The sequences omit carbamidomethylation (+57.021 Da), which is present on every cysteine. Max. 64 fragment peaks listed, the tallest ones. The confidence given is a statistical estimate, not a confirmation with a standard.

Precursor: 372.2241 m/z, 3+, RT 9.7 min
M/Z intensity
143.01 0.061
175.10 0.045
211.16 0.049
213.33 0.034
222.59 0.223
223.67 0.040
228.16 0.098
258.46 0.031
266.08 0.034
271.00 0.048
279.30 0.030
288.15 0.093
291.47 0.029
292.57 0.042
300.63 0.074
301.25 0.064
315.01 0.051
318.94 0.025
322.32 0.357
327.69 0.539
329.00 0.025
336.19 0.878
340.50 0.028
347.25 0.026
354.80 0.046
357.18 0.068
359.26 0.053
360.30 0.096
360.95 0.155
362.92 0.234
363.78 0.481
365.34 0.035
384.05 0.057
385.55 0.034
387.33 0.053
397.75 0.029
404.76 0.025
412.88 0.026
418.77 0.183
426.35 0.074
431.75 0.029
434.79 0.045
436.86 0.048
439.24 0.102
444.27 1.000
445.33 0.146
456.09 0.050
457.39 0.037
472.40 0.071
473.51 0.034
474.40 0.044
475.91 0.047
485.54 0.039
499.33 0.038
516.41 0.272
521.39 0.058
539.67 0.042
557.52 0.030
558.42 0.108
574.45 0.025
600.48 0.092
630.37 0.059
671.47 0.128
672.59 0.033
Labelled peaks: 347.25 (y_3), 357.18 (b_3), 558.42 (b_5), 228.16 (y_2-H2O), 222.59 (b_4++ or y_4++), 336.19 (y_6++ or b_6++), 444.27 (y_4 or b_4), 671.47 (y_6 or b_6)
Hits:
1. TRVSNLPTVK - 0.98
Intensity explained: 35%
Measured neutral mass: 1113.650 Da
Residues whose order the peaks leave open: T1-V3, S4-N5, L6-P7, T8-K10

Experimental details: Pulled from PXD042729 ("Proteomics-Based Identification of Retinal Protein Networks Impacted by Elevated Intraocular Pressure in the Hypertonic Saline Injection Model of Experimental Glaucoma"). Sampled organism(s): Rattus norvegicus. Recorded for this sample: strain: Brown Norway; material: retina. The protease here was trypsin. Instrument = LTQ Orbitrap Velos. Fragment masses are of low resolution, good to about 0.5 m/z.